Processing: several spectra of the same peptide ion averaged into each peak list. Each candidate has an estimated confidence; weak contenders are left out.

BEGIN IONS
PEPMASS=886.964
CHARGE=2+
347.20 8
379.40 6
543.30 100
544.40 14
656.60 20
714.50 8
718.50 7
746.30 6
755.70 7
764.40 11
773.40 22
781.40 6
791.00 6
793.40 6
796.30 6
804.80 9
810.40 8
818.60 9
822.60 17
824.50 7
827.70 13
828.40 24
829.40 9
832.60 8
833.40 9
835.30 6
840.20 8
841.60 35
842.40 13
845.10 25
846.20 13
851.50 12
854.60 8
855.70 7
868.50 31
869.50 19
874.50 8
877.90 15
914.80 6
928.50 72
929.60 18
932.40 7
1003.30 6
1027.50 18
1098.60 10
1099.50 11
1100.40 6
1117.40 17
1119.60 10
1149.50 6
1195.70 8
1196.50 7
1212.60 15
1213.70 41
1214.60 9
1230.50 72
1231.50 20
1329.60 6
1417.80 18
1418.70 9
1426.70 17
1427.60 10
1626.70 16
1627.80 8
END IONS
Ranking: {"NLQGM[+15.9949]DAVSGQIPVTVK": "99%"}
PTMs: oxidation on M5 | Calculated monoisotopic mass: 1771.9138 Da | Matched intensity: 72% | Source protein: tRNA-dihydrouridine(47) synthase [NAD(P)(+)] (dus3, Q9UTH9) | Protein's organism: Schizosaccharomyces pombe | Order taken from the database: N1-L2, G4-M5, G10-Q11, P13-V14, T15-V16
Labelled peaks:
y_3: 347.20
y_5: 543.30
y_6: 656.60
y_8: 841.60
y_9: 928.50
y_10: 1027.50
y_11: 1098.60
y_12: 1213.70
y_14: 1417.80
y_15²⁺: 773.40
b_7: 746.30
b_8: 845.10
b_9: 932.40
b_11: 1117.40
b_12: 1230.50
b_14: 1426.70
b_16: 1626.70
y_8-NH3: 824.50
y_12-H2O: 1195.70
b_8-NH3: 828.40
b_11-H2O: 1099.50
b_12-H2O: 1212.60
precursor-H2O²⁺: 877.90
y_5 isotope: 544.40
b_8-NH3 isotope: 829.40
y_8 isotope: 842.40
b_8 isotope: 846.20
y_9 isotope: 929.60
y_12-H2O isotope: 1196.50
y_12 isotope: 1214.60
b_12 isotope: 1231.50
y_14 isotope: 1418.70
b_14 isotope: 1427.60
b_16 isotope: 1627.80

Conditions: The origin of the sample is Schizosaccharomyces pombe. Method used for fragmentation: CID. MS2 resolution: low (0.5 m/z tolerance).